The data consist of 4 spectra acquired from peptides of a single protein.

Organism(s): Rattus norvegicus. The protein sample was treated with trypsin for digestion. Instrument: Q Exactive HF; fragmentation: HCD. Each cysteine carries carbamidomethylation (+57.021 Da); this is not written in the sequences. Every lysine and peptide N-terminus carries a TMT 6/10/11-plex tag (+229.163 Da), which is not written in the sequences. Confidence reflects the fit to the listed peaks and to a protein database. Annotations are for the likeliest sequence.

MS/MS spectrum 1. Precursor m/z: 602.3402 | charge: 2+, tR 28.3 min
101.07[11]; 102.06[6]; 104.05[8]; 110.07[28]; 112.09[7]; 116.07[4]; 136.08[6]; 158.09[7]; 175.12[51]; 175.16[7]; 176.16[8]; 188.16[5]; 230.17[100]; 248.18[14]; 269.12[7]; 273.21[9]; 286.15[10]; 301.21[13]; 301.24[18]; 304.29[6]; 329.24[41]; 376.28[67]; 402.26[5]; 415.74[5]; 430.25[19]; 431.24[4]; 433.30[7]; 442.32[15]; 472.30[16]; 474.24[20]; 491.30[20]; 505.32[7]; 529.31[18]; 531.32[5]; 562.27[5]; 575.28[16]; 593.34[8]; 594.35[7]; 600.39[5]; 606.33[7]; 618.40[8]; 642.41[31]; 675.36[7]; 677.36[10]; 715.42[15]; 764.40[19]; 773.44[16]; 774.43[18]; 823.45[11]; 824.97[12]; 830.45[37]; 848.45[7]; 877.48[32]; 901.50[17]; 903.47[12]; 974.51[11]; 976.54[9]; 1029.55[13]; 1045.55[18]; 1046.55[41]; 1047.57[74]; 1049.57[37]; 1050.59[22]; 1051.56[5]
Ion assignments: 175.12 (y1); 431.24 (y4); 562.27 (y5); 675.36 (y6); 774.43 (y7); 903.47 (y8); 301.21 (b1); 430.25 (b2); 529.31 (b3); 642.41 (b4); 773.44 (b5); 830.45 (b6); 901.50 (b7); 1029.55 (b8); 158.09 (y1-17); 286.15 (y2-17); 273.21 (a1); 402.26 (a2); 593.34 (p-18^2+); 101.07 (immonium Q); 102.06 (immonium E); 104.05 (immonium M); 112.09 (immonium R-17); 230.17 (tag ion)
ID: AEVLMGAQR [very strong]

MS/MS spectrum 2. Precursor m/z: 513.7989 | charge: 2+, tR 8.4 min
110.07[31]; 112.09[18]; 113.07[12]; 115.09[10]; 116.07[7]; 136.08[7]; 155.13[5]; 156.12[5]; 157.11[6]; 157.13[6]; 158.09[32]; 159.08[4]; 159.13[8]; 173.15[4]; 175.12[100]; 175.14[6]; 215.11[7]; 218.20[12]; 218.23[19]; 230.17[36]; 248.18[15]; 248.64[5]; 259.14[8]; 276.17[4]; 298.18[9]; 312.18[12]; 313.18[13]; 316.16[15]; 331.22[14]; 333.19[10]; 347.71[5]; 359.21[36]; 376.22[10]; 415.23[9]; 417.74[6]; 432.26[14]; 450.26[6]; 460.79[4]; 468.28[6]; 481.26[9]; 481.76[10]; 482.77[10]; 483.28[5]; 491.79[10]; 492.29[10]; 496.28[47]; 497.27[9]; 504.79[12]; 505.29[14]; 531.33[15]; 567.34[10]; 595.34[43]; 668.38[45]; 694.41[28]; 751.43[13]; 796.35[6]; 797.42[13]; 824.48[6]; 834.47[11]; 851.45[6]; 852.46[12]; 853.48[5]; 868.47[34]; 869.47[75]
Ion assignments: 175.12 (y1); 276.17 (y2); 333.19 (y3); 432.26 (y4); 531.33 (y5); 668.38 (y6); 359.21 (b1); 496.28 (b2); 595.34 (b3); 694.41 (b4); 347.71 (b4^2+); 751.43 (b5); 376.22 (b5^2+); 157.11 (y1-18); 158.09 (y1-17); 259.14 (y2-17); 316.16 (y3-17); 415.23 (y4-17); 834.47 (b6-18); 417.74 (b6-18^2+); 331.22 (a1); 468.28 (a2); 567.34 (a3); 504.79 (p-18^2+); 505.29 (p-17^2+); 159.08 (internal GT); 110.07 (immonium H); 112.09 (immonium R-17); 230.17 (tag ion)
ID: EHVVGTR [very strong]

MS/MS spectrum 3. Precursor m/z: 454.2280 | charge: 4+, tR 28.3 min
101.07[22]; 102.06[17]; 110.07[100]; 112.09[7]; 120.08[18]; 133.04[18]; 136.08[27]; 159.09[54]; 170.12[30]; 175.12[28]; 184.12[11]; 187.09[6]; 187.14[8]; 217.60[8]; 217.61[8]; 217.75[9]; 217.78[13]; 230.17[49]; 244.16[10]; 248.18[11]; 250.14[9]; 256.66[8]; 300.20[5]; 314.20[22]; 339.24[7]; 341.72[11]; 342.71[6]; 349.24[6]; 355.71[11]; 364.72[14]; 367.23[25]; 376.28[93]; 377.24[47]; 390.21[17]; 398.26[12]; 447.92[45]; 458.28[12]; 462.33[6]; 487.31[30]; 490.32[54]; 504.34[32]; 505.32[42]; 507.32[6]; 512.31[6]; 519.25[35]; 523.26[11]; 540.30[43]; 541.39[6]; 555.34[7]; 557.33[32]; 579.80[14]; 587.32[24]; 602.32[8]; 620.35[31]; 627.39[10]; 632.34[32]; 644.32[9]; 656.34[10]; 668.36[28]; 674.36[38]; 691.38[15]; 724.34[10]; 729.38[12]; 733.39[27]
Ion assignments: 175.12 (y1); 729.38 (y5); 523.26 (y7^2+); 579.80 (y8^2+); 644.32 (y9^2+); 724.34 (y10^2+); 367.23 (b1); 184.12 (b1^2+); 339.24 (a1); 102.06 (immonium E); 110.07 (immonium H); 112.09 (immonium R-17); 120.08 (immonium F); 133.04 (immonium C(cam)); 136.08 (immonium Y); 230.17 (tag ion)
ID: HCELCRPFFYR [very strong]

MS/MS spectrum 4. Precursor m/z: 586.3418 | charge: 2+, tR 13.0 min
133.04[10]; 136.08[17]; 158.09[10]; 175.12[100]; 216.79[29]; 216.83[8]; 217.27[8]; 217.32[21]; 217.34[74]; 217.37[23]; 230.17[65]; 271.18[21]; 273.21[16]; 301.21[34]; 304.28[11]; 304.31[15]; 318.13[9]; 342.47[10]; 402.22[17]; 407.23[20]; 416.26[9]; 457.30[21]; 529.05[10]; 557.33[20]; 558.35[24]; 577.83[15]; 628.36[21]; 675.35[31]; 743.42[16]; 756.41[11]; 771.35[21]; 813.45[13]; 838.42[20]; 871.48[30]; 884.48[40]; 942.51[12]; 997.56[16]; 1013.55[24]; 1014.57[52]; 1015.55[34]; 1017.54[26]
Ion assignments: 175.12 (y1); 416.26 (y4); 743.42 (y8); 871.48 (y9); 301.21 (b1); 557.33 (b4); 628.36 (b5); 756.41 (b6); 813.45 (b7); 884.48 (b8); 997.56 (b9); 158.09 (y1-17); 271.18 (y2-17); 273.21 (a1); 577.83 (p-17^2+); 230.17 (tag ion)
ID: AQGAAQGAIR [very strong]

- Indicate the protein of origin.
  Laminin subunit beta-2 (Lamb2, P15800).